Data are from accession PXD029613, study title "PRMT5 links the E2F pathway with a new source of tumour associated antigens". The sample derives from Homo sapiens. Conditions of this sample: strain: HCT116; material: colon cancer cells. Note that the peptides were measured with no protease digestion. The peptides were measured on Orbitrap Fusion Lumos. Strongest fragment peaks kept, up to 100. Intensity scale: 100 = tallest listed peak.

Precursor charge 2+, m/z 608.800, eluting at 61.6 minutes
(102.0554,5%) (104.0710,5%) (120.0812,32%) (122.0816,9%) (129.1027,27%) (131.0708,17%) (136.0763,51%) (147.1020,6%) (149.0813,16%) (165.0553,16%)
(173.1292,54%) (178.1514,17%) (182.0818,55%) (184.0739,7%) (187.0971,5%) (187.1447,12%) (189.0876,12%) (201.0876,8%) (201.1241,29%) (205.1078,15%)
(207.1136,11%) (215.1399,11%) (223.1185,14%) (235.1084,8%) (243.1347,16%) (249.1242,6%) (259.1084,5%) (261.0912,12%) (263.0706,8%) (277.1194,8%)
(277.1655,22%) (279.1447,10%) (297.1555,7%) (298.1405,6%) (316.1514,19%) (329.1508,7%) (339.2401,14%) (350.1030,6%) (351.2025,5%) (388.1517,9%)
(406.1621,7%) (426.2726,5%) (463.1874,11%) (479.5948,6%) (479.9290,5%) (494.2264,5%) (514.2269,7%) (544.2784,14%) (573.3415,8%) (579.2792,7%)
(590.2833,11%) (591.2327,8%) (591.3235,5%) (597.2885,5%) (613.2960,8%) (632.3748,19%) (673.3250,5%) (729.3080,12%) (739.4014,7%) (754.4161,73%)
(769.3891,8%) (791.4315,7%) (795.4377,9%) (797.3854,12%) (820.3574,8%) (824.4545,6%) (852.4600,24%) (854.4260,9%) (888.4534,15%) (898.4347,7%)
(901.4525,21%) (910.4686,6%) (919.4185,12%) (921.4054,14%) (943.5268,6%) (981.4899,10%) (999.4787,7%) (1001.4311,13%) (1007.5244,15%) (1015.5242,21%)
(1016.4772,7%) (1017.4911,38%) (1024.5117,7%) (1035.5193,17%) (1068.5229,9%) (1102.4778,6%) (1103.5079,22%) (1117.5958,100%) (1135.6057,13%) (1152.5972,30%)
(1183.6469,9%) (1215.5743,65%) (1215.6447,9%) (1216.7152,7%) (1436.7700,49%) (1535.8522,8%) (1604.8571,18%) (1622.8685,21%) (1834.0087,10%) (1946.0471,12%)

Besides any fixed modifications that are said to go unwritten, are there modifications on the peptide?
Yes. Modification entry: oxidation on M4.

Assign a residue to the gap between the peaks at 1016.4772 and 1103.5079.
Observed 87.0307, residue mass 87.0320, matched to serine (S).

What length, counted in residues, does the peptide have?
Residue count: 10.

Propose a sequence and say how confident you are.
- LSDM(+15.99)PLKSFY	confident, 99%

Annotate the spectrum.
m/z 754.42: y6
m/z 182.08: y1
m/z 173.13: a2
m/z 136.08: imm. Y
m/z 120.08: imm. F
m/z 201.12: b2
m/z 1103.51: y9
m/z 901.45: y7
m/z 316.15: b3
m/z 1035.52: b9
m/z 888.45: b8
m/z 1007.52: a9
m/z 339.24: int(PLK)
m/z 544.28: y4
m/z 463.19: b4
m/z 573.34: int(PLKSF)
m/z 1016.48: y8
m/z 329.15: y2
m/z 350.10: int(SDM(+15.99))
m/z 298.14: b3-H2O
m/z 824.45: b8-CH4SO
m/z 426.27: int(PLKS)
m/z 673.33: b6

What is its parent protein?
UDP-glucose:glycoprotein glucosyltransferase 1 (UGGT1, Q9NYU2), residues 1028 to 1037.

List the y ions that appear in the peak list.
y1, y2, y4, y6, y7, y8 and y9.

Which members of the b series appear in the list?
b2, b3, b4, b6, b8 and b9.